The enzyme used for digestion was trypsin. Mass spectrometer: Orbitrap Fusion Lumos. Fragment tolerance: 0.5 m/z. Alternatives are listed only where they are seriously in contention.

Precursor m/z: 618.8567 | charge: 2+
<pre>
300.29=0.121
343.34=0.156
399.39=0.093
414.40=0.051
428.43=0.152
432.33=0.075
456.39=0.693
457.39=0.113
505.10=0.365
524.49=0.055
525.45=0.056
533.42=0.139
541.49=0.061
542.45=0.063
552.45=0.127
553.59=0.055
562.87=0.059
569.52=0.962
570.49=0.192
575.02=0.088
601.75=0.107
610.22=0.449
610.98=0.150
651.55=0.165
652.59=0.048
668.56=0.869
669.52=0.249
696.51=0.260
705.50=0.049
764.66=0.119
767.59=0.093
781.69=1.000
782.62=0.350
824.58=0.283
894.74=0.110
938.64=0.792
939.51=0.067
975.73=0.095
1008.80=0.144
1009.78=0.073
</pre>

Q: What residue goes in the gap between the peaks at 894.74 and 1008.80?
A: The interval measures 114.06 and matches asparagine (N), residue mass 114.04.

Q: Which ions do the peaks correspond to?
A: 399.39 [y3], 668.56 [y6], 894.74 [y8], 1008.80 [y9], 505.10 [y9 2+], 343.34 [b3], 975.73 [b9], 764.66 [b7-NH3], 428.43 [a4], 541.49 [a5], 456.39 [y4 or b4], 552.45 [b5-NH3 or y5-NH3], 569.52 [y5 or b5], 651.55 [b6-NH3 or y6-NH3], 781.69 [y7 or b7], 610.22 [prec-H2O 2+], 669.52 [y6 iso1], 1009.78 [y9 iso1]

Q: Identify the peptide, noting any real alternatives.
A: VENILVIGHSR (confident)

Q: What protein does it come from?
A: Carbonic anhydrase (SELMODRAFT_86779, D8R755), residues 92 to 102; the same sequence is also encoded elsewhere (other genes: 3).